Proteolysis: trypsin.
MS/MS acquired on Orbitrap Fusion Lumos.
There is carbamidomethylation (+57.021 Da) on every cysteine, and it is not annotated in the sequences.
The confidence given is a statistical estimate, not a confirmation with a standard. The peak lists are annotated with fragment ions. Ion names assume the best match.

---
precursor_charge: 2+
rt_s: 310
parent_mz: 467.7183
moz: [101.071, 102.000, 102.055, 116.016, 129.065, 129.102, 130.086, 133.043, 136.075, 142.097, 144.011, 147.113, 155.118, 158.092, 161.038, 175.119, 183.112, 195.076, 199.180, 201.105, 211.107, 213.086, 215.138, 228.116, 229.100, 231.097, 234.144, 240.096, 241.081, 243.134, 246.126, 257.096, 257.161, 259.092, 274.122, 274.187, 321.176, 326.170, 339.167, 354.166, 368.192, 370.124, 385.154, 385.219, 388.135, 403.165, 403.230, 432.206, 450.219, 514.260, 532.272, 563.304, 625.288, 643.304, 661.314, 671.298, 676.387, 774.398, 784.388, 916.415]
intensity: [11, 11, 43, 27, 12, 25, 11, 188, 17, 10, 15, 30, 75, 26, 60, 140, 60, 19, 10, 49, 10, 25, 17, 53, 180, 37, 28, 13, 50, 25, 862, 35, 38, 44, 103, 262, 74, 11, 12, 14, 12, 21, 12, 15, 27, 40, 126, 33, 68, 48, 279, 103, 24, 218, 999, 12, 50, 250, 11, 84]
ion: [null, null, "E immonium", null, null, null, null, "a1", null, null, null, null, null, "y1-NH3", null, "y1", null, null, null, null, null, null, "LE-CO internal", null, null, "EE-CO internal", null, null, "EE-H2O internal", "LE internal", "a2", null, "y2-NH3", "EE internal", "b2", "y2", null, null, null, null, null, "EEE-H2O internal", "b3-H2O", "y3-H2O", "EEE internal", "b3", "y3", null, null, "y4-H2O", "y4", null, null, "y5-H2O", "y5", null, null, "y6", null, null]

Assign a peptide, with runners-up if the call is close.
CLEEEVR
Estimated probability: 99%

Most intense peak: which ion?
The identity of the m/z 661.314 peak is y5: the last 5 residues (EEEVR), charge 1+.